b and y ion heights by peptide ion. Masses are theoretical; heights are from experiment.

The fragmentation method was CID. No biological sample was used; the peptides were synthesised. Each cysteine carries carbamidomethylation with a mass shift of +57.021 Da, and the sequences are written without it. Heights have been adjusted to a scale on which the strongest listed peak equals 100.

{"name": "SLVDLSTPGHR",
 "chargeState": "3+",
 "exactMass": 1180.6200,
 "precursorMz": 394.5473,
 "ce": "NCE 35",
 "mzs": [175.119,185.103,201.123,233.630,284.154,300.192,312.178,327.670,369.199,384.212,415.219,441.725,466.252,491.259,504.261,528.303,547.801,567.300,615.335,654.332,716.383,767.416],
 "intensities": [1,1,12,4,1,2,1,2,1,3,1,10,3,100,1,1,1,1,1,1,1,1],
 "ann": ["y1","y3(2+)","b2","y4(2+)","y5(2+)","b3","y2","y6(2+)","y3","y7(2+)","b4","y8(2+)","y4","y9(2+)","b10(2+)","b5","y10(2+)","y5","b6","y6","b7","y7"]}

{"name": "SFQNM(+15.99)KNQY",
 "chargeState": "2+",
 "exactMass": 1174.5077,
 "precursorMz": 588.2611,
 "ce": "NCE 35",
 "mzs": [182.081,235.108,310.140,350.160,363.166,376.673,407.182,424.183,433.695,471.211,477.209,497.724,544.745,552.278,624.245,699.313,752.340,813.356,866.383,941.415,994.441],
 "intensities": [3,5,3,1,3,1,2,4,6,31,3,100,2,8,7,4,5,17,10,4,4],
 "ann": ["y1","b2","y2","y5(2+)","b3","b6(2+)","y6(2+)","y3","b7(2+)","y7(2+)","b4","b8(2+)","y8(2+)","y4","b5","y5","b6","y6","b7","y7","b8"]}

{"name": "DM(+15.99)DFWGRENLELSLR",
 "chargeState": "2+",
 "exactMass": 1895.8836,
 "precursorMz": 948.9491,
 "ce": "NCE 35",
 "mzs": [288.203,375.235,378.097,487.269,488.319,525.165,527.208,565.320,584.230,593.831,617.362,686.870,705.293,711.244,730.446,760.404,761.835,768.266,805.351,817.918,844.489,891.436,924.367,973.531,1053.409,1129.632,1167.452,1186.654,1280.536,1409.579,1519.802,1522.663,1609.695,1634.828,1722.779],
 "intensities": [1,2,1,2,12,2,1,1,1,1,1,4,2,1,4,100,4,1,1,10,7,79,4,4,2,1,1,1,2,6,1,1,1,1,2],
 "ann": ["y2","y3","b3","y8(2+)","y4","b4","b8(2+)","y9(2+)","b9(2+)","y10(2+)","y5","y11(2+)","b11(2+)","b5","y6","y12(2+)","b12(2+)","b6","b13(2+)","y13(2+)","y7","y14(2+)","b7","y8","b8","y9","b9","y10","b10","b11","y12","b12","b13","y13","b14"]}

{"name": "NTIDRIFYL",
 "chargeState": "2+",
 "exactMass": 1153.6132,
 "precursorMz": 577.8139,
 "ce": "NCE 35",
 "mzs": [216.098,295.165,329.182,356.213,357.201,430.735,442.234,444.209,470.269,512.267,520.792,555.318,600.310,711.419,713.394,826.446,860.462,939.530,1023.526,1040.578],
 "intensities": [9,64,6,1,1,4,16,1,3,100,10,20,6,3,30,27,90,28,19,1],
 "ann": ["b2","y2","b3","y5(2+)","b6(2+)","b7(2+)","y3","b4","y7(2+)","b8(2+)","y8(2+)","y4","b5","y5","b6","y6","b7","y7","b8","y8"]}

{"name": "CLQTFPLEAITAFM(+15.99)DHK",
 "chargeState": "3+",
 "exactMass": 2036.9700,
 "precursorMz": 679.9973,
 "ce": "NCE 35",
 "mzs": [274.122,284.172,347.155,382.673,399.199,402.181,433.197,503.228,525.258,546.234,646.321,650.297,693.302,694.848,747.349,764.340,768.382,818.906,860.433,865.387,882.935,939.477,946.440,978.471,989.476,1049.508,1060.513,1173.597,1178.551,1274.645,1291.635,1345.682,1388.688],
 "intensities": [11,1,1,1,1,11,2,3,1,1,2,10,5,28,1,4,27,70,1,18,100,3,1,1,1,1,2,1,1,1,1,1,1],
 "ann": ["b2","y2","y5(2+)","y6(2+)","y3","b3","y7(2+)","b4","y9(2+)","y4","y11(2+)","b5","y5","y12(2+)","b6","y6","y13(2+)","y14(2+)","b7","y7","y15(2+)","y16(2+)","b16(2+)","y8","b8","y9","b9","b10","y10","b11","y11","b12","y12"]}

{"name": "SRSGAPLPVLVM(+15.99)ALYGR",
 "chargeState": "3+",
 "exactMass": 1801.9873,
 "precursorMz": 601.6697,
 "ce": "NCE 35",
 "mzs": [175.119,198.106,230.119,232.140,244.140,278.646,290.166,331.172,335.188,363.684,383.714,388.194,395.204,413.218,433.248,459.231,469.760,489.790,508.288,519.294,539.324,556.284,567.821,579.325,612.842,624.363,648.361,669.368,672.889,708.408,726.360,736.918,766.421,780.434,786.434,825.429,858.485,865.489,938.513,978.573,1037.581,1077.641,1134.634,1224.677,1295.714,1344.771,1415.808],
 "intensities": [1,1,1,20,1,1,1,1,1,2,5,1,62,6,10,2,8,16,13,1,14,3,19,12,7,1,29,15,3,1,15,1,1,1,100,15,1,6,4,3,1,1,1,1,1,1,1],
 "ann": ["y1","y3(2+)","b5(2+)","y2","b2","b6(2+)","y5(2+)","b3","b7(2+)","y6(2+)","b8(2+)","b4","y3","y7(2+)","b9(2+)","b5","y8(2+)","b10(2+)","y4","y9(2+)","b11(2+)","b6","y10(2+)","y5","b12(2+)","y11(2+)","b13(2+)","b7","y12(2+)","y13(2+)","y6","y14(2+)","b8","y15(2+)","b15(2+)","y7","y16(2+)","b9","y8","b10","y9","b11","y10","b12","b13","y12","y13"]}

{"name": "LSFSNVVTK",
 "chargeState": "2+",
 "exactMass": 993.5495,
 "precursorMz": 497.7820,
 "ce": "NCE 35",
 "mzs": [147.113,201.123,248.160,324.190,347.229,348.192,397.724,435.224,441.240,446.297,549.267,560.340,647.372,648.335,747.404,794.441,848.451,881.473],
 "intensities": [2,29,9,1,9,3,38,4,3,5,1,13,37,14,5,100,2,21],
 "ann": ["y1","b2","y2","y6(2+)","y3","b3","y7(2+)","b4","y8(2+)","y4","b5","y5","y6","b6","b7","y7","b8","y8"]}